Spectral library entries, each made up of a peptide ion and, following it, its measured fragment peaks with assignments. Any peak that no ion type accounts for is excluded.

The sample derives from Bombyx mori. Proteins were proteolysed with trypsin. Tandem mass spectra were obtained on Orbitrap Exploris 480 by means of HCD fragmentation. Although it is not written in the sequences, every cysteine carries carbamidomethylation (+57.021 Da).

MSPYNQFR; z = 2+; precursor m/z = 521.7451
120.082 64 immonium F
136.077 26 immonium Y
175.120 34 y1
191.086 54 a2
219.083 32 b2
412.709 25 y6^2
450.250 13 y3
564.293 89 y4
727.357 100 y5
807.392 11 y6-NH3
824.409 95 y6
911.447 26 y7
Est. probability: 99%

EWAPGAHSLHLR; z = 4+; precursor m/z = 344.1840
155.082 20 int(PG)
159.092 44 immonium W
175.120 60 y1
209.105 11 int(AH)
213.136 34 y3^2
226.118 8 int(APG)
251.152 9 int(LH)
266.126 19 int(GAH)
288.140 10 a2
288.205 44 y2
298.121 33 b2-H2O
313.194 10 y5^2
329.857 55 y9^3
338.185 9 int(HSL)
353.160 8 int(GAHS)
363.181 14 int(PGAH)
372.719 27 y6-H2O^2
381.725 54 y6^2
408.239 11 y3-NH3
417.244 9 y7^2
425.265 61 y3
436.748 16 y8-H2O^2
445.754 71 y8^2
450.212 11 int(PGAHS)
494.282 31 y9^2
538.350 33 y4
607.372 6 y5-H2O
608.360 6 y5-NH3
625.382 100 y5
762.441 15 y6
890.508 10 y8
Est. probability: 99%

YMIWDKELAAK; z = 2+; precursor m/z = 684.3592
147.114 70 y1
159.093 39 immonium W
200.140 13 y2-H2O
201.124 18 y2-NH3
218.153 18 y2
267.118 100 a2
295.113 55 b2
402.276 11 y4
774.426 23 y7
960.526 26 y8
1073.591 16 y9
Est. probability: 99%

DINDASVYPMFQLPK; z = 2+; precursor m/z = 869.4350
201.125 100 a2
202.085 5 int(ND-CO)
226.157 5 y2-H2O
227.140 6 y2-NH3
228.137 6 int(IN)
229.122 34 b2
230.079 40 int(ND)
244.167 42 y2
276.135 7 int(FQ)
301.116 25 int(NDA)
343.165 17 b3
357.251 15 y3
376.174 15 int(PMF)
389.221 5 int(FQL)
458.191 28 b4
468.283 4 y4-NH3
485.310 9 y4
501.230 4 a5
504.231 40 int(PMFQ)
511.223 6 b5-H2O
512.196 5 b5-NH3
529.228 12 b5
598.250 12 b6-H2O
599.236 4 b6-NH3
616.262 6 b6
617.316 38 int(PMFQL)
632.381 10 y5
697.320 7 b7-H2O
860.476 70 y7
1023.540 50 y8
1122.606 14 y9
1209.639 25 y10
1280.670 9 y11
1395.702 4 y12
Est. probability: 99%